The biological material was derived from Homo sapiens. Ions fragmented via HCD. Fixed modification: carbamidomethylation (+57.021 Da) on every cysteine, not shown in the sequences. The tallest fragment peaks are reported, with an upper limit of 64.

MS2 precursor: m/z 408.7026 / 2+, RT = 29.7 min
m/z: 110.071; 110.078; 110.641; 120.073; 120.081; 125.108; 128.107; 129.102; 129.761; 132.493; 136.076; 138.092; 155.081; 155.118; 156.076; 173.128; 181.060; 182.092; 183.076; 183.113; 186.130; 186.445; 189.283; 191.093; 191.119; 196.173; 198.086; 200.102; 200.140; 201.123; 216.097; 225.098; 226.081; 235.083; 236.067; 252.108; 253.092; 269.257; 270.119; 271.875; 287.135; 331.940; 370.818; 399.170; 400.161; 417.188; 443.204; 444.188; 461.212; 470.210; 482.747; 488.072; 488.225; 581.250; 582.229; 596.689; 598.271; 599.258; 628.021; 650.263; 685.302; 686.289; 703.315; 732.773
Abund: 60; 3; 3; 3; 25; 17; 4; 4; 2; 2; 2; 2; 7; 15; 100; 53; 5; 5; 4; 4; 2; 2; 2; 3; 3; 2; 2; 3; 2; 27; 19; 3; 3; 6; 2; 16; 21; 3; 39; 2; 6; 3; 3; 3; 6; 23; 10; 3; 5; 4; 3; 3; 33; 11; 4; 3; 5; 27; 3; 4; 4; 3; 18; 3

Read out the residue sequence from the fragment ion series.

For the precursor at m/z 408.7026 in charge state 2+, the neutral mass is 815.391 Da.

y series, read from the C-terminus, beginning at water plus a proton (19.018):
y1 156.076: +137.058 = H
y2 270.119: +114.043 = N
y3 417.188: +147.069 = F
y4 488.225: +71.037 = A
y6 703.315: +215.090 = a gap that fits N + T, or Q + S (order open)
The last y ion falls 113.08 short of MH+, which corresponds to L/I

These steps get as far as L{215.090}AFNH, leaving the gaps open. L stands for leucine or isoleucine, which have the same mass.

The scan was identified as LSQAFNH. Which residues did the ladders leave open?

215.090: SQ, 215.091 by calculation
Calculated mass 815.393 Da; observed 815.391 Da.

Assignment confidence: confident, 99%
Peaks accounted for:
y1: 156.076
y2: 270.119
y3: 417.188
y4: 488.225
y6: 703.315
b2: 201.123
y2-H2O: 252.108
y2-NH3: 253.092
y3-NH3: 400.161
y4-H2O: 470.210
y5-NH3: 599.258
y6-H2O: 685.302
y6-NH3: 686.289
b2-H2O: 183.113
a2: 173.128
internal SQ-H2O: 198.086
internal QA: 200.102
internal SQ: 216.097
internal SQA: 287.135
internal QAFN: 461.212
H immonium: 110.071
F immonium: 120.081